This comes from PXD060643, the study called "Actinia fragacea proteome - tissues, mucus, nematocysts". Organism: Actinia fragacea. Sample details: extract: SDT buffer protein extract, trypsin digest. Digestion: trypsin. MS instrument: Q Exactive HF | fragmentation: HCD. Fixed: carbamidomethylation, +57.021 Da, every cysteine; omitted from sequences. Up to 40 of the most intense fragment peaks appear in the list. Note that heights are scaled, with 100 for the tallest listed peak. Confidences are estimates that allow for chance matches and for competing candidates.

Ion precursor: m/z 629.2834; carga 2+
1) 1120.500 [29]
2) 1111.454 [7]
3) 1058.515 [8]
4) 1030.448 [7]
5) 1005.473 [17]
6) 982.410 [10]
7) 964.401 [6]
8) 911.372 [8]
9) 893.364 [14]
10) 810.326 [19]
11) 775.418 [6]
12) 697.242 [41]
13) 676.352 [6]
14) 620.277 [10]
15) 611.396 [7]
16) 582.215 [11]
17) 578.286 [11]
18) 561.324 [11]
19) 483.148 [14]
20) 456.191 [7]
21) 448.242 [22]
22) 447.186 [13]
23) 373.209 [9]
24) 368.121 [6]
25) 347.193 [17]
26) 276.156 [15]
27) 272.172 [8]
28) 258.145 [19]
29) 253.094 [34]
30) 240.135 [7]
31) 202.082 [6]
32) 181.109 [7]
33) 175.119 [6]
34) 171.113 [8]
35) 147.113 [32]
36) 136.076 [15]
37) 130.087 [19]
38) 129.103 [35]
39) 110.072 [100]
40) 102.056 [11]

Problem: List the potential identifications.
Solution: HDDDVDITAEK
Match probability: 99%
Not ruled out: none in contention

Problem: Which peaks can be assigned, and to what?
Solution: {"147.113": "y1", "276.156": "y2", "347.193": "y3", "448.242": "y4", "561.324": "y5", "676.352": "y6", "775.418": "y7", "1005.473": "y9", "1120.500": "y10", "253.094": "b2", "368.121": "b3", "483.148": "b4", "582.215": "b5", "697.242": "b6", "810.326": "b7", "911.372": "b8", "456.191": "b8++", "982.410": "b9", "1111.454": "b10", "129.103": "y1-H2O", "130.087": "y1-NH3", "258.145": "y2-H2O", "893.364": "b8-H2O", "447.186": "b8-H2O++", "964.401": "b9-H2O", "620.277": "parent-H2O++", "102.056": "imm. E", "110.072": "imm. H"}

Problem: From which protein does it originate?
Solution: Large ribosomal subunit protein P1 (LOC116286508, A0A6P8H8Z8, Actinia tenebrosa), residues 17 to 27.

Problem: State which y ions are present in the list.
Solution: y1, y2, y3, y4, y5, y6, y7, y9 and y10.

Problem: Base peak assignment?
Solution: m/z 110.072 corresponds to imm. H, i.e. the immonium ion of histidine.

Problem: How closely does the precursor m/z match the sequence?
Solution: Computed m/z 629.2833, giving +0.1 ppm error.